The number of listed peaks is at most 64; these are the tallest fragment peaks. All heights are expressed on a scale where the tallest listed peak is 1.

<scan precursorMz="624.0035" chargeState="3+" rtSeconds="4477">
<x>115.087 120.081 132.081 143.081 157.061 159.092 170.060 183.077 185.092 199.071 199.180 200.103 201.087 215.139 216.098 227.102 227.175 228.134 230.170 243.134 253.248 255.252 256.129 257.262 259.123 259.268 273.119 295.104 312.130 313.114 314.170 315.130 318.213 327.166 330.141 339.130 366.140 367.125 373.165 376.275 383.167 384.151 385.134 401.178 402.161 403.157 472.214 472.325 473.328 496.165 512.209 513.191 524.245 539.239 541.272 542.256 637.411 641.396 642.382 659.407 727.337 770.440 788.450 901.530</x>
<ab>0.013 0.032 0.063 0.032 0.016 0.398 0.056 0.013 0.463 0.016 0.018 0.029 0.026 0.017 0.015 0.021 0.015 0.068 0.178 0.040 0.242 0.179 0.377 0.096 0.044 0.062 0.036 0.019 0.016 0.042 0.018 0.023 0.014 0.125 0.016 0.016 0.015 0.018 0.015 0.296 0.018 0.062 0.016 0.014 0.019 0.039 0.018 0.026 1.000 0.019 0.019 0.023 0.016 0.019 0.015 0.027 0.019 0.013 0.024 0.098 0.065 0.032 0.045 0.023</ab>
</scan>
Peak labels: 115.09: AA-CO internal, 143.08: AA internal, 159.09: imm W, 183.08: AE-H2O internal, 185.09: b_2+, 199.18: LL-CO internal, 200.10: AQ internal, 201.09: AE internal, 215.14: EL-CO internal, 216.10: QS internal, 227.18: LL internal, 228.13: a_3+, 230.17: intact tag, 243.13: EL internal, 256.13: b_3+, 273.12: SNA internal, 312.13: QSN-H2O internal, 314.17: AEL internal, 315.13: NAE internal, 327.17: b_4+, 330.14: QSN internal, 376.28: y_1+, 401.18: AQSN internal, 402.16: SNAE internal, 473.33: y_2+, 524.25: b_6-H2O+, 542.26: b_6+, 641.40: y_3-H2O+, 642.38: y_3-NH3+, 659.41: y_3+, 727.34: b_8+, 770.44: y_4-H2O+, 788.45: y_4+, 901.53: y_5+
Putative peptide: [Acetyl]-AAAAQSNAELLEWPK[TMT6plex]
Conf.: very high, 99%
Molecular formula: C81[13C]4H133N20[15N]O26; Calculated monoisotopic mass: 1868.9835 Da; Explained intensity: 74%; Source protein: Lactoylglutathione lyase (KIW84_014886, A0A9D5BP87); Residues: 2-16; Organism: Pisum sativum

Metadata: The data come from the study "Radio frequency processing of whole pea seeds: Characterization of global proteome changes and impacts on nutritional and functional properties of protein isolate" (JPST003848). This sample is of Lathyrus oleraceus subsp. oleraceus origin. The sample: material: seed protein isolate. Proteins were cut into peptides with trypsin. Spectrometer: Q Exactive.